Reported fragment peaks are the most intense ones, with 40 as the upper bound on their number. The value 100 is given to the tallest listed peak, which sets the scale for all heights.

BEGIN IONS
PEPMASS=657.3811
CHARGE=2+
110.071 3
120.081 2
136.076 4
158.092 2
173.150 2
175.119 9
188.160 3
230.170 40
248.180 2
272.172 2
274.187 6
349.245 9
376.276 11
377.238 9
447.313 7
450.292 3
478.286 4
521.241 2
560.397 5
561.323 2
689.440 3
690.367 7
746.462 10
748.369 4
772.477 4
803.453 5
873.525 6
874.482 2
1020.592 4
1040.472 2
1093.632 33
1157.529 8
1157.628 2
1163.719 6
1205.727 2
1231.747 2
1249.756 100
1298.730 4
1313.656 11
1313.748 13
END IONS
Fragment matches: 376.276 y(1), 447.313 y(2), 560.397 y(3), 689.440 y(4), 377.238 b(1), 478.286 b(2), 772.477 y(5)-CH4SO, 873.525 y(6)-CH4SO, 561.323 b(3)-CH4SO, 690.367 b(4)-CH4SO, 803.453 b(5)-CH4SO, 874.482 b(6)-CH4SO, 349.245 a(1), 450.292 a(2), 1313.748 precursor, 120.081 imm. F, 230.170 whole tag
Possible peptides:
1. [+229.1629]-FTM[+15.9949]ELAK[+229.1629] [0.99]
Mods: a TMT 6/10/11-plex tag on the N-terminus, oxidation on M3 and a TMT 6/10/11-plex tag on K7
Chemical formula: C54[13C]8H102N10[15N]2O16S
Calculated mass: 1312.7467 Da
Intensity explained: 37%
Bonds covered: 6 of 6
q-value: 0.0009
Observed mass: 1312.748 Da

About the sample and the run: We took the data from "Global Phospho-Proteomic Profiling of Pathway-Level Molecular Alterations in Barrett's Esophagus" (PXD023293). Derived from Homo sapiens. The sample: material: esophageal biopsy; multiplexed: Barrett's esophagus, paired adjacent normal and non-Barrett's control biopsies. Enzyme used for proteolysis: trypsin. Measurements were performed with Q Exactive HF-X as the instrument. Fragments with a clear isotope pattern were recalculated as singly charged ions.